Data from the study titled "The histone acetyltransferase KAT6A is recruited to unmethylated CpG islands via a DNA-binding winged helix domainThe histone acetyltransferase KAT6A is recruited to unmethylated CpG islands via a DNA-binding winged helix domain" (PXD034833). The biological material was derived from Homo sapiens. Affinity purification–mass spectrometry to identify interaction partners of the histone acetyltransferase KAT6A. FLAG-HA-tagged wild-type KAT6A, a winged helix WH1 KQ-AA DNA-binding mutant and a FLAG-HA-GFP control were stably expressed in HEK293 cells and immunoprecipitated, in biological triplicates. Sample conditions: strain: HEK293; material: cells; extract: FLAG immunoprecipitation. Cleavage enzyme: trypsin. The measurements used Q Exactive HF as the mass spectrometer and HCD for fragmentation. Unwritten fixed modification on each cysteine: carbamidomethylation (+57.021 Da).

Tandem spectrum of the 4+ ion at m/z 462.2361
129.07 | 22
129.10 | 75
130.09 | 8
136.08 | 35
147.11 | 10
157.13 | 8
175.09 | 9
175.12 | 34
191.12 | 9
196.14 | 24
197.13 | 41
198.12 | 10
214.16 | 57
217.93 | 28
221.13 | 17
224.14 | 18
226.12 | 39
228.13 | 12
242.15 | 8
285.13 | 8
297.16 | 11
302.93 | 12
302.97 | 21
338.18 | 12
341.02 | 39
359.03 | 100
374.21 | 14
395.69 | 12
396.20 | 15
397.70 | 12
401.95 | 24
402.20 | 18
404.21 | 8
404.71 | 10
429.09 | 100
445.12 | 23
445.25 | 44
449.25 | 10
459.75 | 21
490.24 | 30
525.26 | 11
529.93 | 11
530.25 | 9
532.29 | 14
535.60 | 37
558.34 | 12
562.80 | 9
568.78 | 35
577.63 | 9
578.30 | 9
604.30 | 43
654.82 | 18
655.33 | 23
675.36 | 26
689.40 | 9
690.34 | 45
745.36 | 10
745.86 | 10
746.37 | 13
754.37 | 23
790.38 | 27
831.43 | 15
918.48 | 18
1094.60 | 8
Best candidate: QIPQATASMKDGKWER (confident, 99%)
Mods: none | Precursor mass error: -2.7 ppm | Share of listed intensity explained: 41% | Cleavages seen: 12 of 15 | Protein match: D-3-phosphoglycerate dehydrogenase (PHGDH, O43175) | Organism: Homo sapiens | Neutral mass: 1844.915 Da | Order taken from the database: Q1-I2, G12-K13, W14-E15
Assignments: 175.12: y(1), 214.16: a(2), 224.14: b(2)-H2O, 242.15: b(2), 297.16: int(PQA), 338.18: y(5)^2+, 395.69: y(6)^2+, 401.95: y(14)^4+, 402.20: y(14)^4+ M+1, 449.25: b(4)-H2O, 459.75: y(7)^2+, 490.24: y(3), 525.26: y(8)^2+, 535.60: y(14)^3+, 568.78: y(9)^2+, 604.30: y(10)^2+, 654.82: y(11)^2+, 655.33: y(11)^2+ M+1, 675.36: y(5), 690.34: y(12)^2+, 745.36: y(13)-H2O^2+, 745.86: y(13)-NH3^2+, 746.37: y(13)-NH3^2+ M+1, 754.37: y(13)^2+, 790.38: y(6), 918.48: y(7)